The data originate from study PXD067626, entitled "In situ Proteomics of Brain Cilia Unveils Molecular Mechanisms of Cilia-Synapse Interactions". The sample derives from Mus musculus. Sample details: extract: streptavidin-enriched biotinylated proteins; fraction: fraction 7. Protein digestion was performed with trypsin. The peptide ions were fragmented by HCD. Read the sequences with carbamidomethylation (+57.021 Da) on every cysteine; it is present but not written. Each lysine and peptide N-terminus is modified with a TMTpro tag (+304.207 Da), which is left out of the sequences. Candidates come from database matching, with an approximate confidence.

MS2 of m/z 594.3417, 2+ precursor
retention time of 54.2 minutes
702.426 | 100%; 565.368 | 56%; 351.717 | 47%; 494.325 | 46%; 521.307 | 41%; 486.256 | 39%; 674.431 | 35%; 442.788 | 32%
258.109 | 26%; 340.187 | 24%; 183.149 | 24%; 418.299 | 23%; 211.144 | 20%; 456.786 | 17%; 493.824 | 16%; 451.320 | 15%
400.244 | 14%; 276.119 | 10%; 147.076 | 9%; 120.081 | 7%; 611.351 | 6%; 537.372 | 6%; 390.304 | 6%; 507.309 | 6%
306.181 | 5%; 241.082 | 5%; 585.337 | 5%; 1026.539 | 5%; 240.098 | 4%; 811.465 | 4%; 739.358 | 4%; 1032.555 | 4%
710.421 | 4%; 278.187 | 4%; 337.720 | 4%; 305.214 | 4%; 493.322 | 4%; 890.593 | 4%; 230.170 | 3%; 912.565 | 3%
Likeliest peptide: LFHPLEQ
Match confidence: 0.99
Elemental formula: C50[13C]7H87N11[15N]2O14
Theoretical neutral mass: 1186.6671 Da
Mass error: +1.5 ppm
Backbone bonds with an ion: 6 of 6
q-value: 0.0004
Specificity: one end was not made by the enzyme
Order not fixed by the main ion series: none
Matched peaks: 147.076 [y1+] | 276.119 [y2+] | 486.256 [y4+] | 418.299 [b1+] | 565.368 [b2+] | 702.426 [b3+] | 400.244 [b4++] | 912.565 [b5+] | 456.786 [b5++] | 521.307 [b6++] | 258.109 [y2-H2O+] | 390.304 [a1+] | 537.372 [a2+] | 674.431 [a3+] | 585.337 [precursor-H2O++] | 183.149 [int(PL-CO)] | 211.144 [int(PL)] | 340.187 [int(PLE)] | 120.081 [imm(F)] | 305.214 [intact tag]